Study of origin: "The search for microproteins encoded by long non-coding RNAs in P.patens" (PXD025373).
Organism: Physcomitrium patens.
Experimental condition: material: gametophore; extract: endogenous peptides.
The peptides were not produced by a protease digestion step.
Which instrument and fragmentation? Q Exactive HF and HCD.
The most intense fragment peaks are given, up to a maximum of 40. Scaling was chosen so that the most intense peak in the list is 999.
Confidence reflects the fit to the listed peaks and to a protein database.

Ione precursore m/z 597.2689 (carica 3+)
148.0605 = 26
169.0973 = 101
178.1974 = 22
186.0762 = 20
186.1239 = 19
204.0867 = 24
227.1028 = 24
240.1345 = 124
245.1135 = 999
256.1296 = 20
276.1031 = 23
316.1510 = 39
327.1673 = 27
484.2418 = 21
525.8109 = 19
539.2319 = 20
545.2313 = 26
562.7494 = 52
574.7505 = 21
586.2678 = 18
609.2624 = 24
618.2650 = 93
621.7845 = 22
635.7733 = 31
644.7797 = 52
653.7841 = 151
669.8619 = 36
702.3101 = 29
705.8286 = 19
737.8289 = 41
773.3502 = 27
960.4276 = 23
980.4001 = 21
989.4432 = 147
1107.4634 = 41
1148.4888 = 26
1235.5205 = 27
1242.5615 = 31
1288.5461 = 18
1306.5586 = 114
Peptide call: TGPASKDDSTM[Oxidation]QAPAAPE
Estimated probability: 0.99
Close rivals: none
Mods: oxidation on M11
Chemical formula: C72H116N20O31S
Mass error: +0.7 ppm
Share of listed intensity explained: 80%
Backbone bonds with an ion: 10 of 17
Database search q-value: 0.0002
Taxon: Physcomitrium patens
Neutral mass: 1788.785 Da
Fragment assignments:
y1 +E	148.06
y2 +P	245.11
y3 +A	316.15
y5 +PA	484.24
b3 +TGP	256.13
b4 +A	327.17
b10	960.43
b11 +M[Oxidation]	1107.46
b12 +Q	1235.52
b12^2	618.27
b13 +A	1306.56
b13^2	653.78
b14^2 +P	702.31
b15^2 +A	737.83
b16^2 +A	773.35
y2-H2O	227.10
b11-H2O^2	545.23
b12-H2O^2	609.26
b13-CH4SO	1242.56
b13-H2O	1288.55
b13-H2O^2	644.78
internal PA	169.10
internal APA	240.13
internal M[Oxidation]Q	276.10